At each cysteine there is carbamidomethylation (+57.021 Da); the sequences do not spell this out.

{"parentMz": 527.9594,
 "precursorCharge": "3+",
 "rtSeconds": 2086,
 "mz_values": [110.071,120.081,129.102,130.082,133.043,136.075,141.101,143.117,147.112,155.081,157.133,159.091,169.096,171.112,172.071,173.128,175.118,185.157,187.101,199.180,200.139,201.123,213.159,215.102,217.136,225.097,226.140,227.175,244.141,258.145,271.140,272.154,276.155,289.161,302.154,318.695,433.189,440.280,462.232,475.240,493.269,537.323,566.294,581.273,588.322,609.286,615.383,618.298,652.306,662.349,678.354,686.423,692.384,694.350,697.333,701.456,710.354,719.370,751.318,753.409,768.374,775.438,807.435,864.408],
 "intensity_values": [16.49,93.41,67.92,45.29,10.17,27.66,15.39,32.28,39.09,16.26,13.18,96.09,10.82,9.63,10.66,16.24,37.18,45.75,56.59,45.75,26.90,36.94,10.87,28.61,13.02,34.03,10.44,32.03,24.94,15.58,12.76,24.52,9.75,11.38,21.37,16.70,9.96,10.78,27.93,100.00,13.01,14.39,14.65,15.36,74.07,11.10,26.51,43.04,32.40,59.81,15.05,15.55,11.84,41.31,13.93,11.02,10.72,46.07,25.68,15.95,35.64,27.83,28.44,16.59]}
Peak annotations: y1 +K at 147.112, y2 +E at 276.155, y3 +W at 462.232, y5 +SL at 662.349, y6 +I at 775.438, y11^2+ at 678.354, b2 +IL at 227.175, b4^2+ +SH at 226.140, b6 +NE at 694.350, b7 +L at 807.435, y1-H2O at 129.102, y2-H2O at 258.145, a2 at 199.180, imm. H at 110.071, imm. W at 159.091
Putative peptide: ILSHNELISLWEK
P(correct): 99%
Mods: none
Elemental formula: C73H116N18O21
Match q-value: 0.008
Residues whose order the peaks leave open: S3-H4, N5-E6, S9-L10

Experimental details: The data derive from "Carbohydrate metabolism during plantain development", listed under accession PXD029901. The sample was sourced from Musa AAB Group. The sample: material: fruit pulp; extract: phenol extraction, ammonium acetate precipitation, tryptic digest. The proteins were cleaved with trypsin. The data come from Q Exactive.